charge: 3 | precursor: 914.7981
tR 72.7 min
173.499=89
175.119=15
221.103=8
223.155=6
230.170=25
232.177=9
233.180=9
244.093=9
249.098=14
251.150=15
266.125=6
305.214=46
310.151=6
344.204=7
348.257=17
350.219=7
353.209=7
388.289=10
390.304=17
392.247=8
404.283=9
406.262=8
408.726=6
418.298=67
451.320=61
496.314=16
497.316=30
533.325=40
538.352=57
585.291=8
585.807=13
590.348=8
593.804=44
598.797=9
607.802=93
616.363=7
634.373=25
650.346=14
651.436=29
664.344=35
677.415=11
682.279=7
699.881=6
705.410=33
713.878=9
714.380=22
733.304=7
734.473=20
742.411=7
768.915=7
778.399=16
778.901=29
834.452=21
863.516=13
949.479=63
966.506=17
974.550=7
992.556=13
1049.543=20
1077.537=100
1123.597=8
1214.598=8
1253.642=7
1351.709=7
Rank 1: (+304.21)-LDTAEDQHLVEM(+15.99)EEMLSK(+304.21) (65%) or (+304.21)-LDTAEDQHLVEMEEM(+15.99)LSK(+304.21) (30%)
The fragments leave the site open.
Fragment matches (first sequence): 223.155 = int HL-CO | 244.093 = int DQ | 251.150 = int HL | 266.125 = int QH | 305.214 = cleaved tag | 350.219 = int HLV | 390.304 = a1 | 418.298 = b1 | 451.320 = y1 | 533.325 = b2 | 538.352 = y2 | 585.291 = y7-H2O^2+ | 598.797 = b8-H2O^2+ | 607.802 = b8^2+ | 616.363 = b3-H2O | 634.373 = b3 | 651.436 = y3 | 664.344 = b9^2+ | 677.415 = a4 | 705.410 = b4 | 713.878 = b10^2+ | 778.399 = b11^2+ | 778.901 = b11^2+ isotope | 834.452 = b5 | 949.479 = b6 | 1049.543 = a7 | 1077.537 = b7 | 1123.597 = y7-CH4SO | 1214.598 = b8 | 1351.709 = y9-CH4SO

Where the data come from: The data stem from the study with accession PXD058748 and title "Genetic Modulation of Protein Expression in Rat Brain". Material from Rattus norvegicus was analysed. Experimental condition: material: whole brain. The proteins underwent trypsin digestion. How were the spectra acquired? On Orbitrap Fusion, using HCD.